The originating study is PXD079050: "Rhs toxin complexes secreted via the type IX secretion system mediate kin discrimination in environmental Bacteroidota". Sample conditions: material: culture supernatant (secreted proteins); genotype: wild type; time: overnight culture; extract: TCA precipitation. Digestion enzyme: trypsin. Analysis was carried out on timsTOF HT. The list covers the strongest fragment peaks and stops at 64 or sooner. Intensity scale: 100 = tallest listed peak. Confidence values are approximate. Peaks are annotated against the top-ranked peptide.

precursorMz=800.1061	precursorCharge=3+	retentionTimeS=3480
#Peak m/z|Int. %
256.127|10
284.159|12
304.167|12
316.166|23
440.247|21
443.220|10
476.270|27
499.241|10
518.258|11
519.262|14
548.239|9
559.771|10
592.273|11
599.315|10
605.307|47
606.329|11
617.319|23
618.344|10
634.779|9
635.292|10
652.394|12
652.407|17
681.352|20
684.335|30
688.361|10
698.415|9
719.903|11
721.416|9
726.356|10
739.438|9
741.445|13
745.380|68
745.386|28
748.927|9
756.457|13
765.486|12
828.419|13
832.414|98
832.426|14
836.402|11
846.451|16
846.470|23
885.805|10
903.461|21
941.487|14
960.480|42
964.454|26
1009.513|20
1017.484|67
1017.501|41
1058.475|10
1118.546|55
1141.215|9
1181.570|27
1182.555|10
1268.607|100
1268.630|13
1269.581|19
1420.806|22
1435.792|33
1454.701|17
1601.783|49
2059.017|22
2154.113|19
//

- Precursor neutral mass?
  Evaluating 3 × (m/z − 1.00728) gives 2397.296 Da.

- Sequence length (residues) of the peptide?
  25 residues.

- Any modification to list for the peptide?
  None to report.

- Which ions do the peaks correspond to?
  y2 +ER = 304.167, y4 +VD = 518.258, y5 +V = 617.319, y6 +A = 688.361, y7 +G = 745.386, y8 +S = 832.414, y9 +A = 903.461, y10 +G = 960.480, y11 +G = 1017.501, y12 +T = 1118.546, y12++ = 559.771, y22 = 2059.017, b8 = 765.486, y5-H2O = 599.315, y9-H2O++ = 443.220, y23-H2O = 2154.113, b15-H2O = 1420.806

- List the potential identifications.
    LILPTAGVSISDLTGGASGAVVDER (99%)

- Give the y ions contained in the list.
  y2, y4, y5, y6, y7, y8, y9, y10, y11, y12 and y22.

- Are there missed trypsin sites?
  It has none.